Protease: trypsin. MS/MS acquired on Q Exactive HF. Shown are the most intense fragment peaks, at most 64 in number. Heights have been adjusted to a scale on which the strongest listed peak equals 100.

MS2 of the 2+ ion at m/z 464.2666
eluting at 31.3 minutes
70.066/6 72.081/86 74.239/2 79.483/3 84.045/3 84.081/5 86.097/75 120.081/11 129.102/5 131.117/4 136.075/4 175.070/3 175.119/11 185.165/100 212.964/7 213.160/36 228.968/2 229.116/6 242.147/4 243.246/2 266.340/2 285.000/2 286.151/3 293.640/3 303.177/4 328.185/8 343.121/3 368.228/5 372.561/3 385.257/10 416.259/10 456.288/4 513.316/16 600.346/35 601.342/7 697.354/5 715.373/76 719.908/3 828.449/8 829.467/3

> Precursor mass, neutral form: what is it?
(m/z − 1.00728) × 2 = 926.519 Da.

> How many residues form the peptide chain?
It has 9 residues.

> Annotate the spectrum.
175.119 [y1], 385.257 [y3], 456.288 [y4], 513.316 [y5], 600.346 [y6], 715.373 [y7], 828.449 [y8], 213.160 [b2], 328.185 [b3], 368.228 [y3-NH3], 697.354 [y7-H2O], 185.165 [a2], 70.066 [immonium P], 72.081 [immonium V], 86.097 [immonium L/I]

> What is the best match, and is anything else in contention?
VLDSGAPIR
ID confidence: 99%
Other contenders: none

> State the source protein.
ATP synthase F(1) complex catalytic subunit beta, mitochondrial (ATP5F1B, P00829), residues 125 to 133.

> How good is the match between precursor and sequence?
The calculated m/z is 464.2665, so the error is +0.1 ppm.

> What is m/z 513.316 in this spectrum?
Ion: y5. m/z: 513.316. Corresponds to the last 5 residues (GAPIR), charge 1+.

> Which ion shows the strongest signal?
It is a2 at m/z 185.165: the first 2 residues (VL), charge 1+, minus CO.